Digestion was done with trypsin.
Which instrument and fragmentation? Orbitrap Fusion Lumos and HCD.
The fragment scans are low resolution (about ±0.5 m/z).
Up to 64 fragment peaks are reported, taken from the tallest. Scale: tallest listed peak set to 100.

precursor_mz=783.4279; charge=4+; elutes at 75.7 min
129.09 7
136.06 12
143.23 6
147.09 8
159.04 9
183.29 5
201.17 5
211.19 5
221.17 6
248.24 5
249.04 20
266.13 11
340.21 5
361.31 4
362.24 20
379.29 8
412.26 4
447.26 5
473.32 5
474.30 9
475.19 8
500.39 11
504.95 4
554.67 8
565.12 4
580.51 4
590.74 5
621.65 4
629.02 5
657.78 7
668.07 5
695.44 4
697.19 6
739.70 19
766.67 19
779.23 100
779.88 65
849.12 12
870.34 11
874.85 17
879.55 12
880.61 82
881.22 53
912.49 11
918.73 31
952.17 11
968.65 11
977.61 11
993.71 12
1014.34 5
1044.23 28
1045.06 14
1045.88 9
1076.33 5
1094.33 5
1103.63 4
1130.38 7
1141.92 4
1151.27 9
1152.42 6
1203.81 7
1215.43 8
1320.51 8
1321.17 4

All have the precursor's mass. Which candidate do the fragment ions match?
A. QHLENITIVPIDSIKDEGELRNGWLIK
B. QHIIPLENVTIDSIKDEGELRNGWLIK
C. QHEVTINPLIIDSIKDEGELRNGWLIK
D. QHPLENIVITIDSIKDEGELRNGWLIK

Answer: B

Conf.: very strong, 99%
Peaks accounted for:
129.09 → y1-H2O
147.09 → y1
159.04 → imm(W)
248.24 → b2-H2O
249.04 → b2-NH3
266.13 → b2
361.31 → b3-H2O
362.24 → b3-NH3
379.29 → b3
473.32 → b8^2+
474.30 → b4-H2O
500.39 → y8^2+
779.88 → y13^2+
879.55 → y15^2+
880.61 → y23^3+
993.71 → y17^2+
1044.23 → y18^2+
1215.43 → y21^2+
1320.51 → y23^2+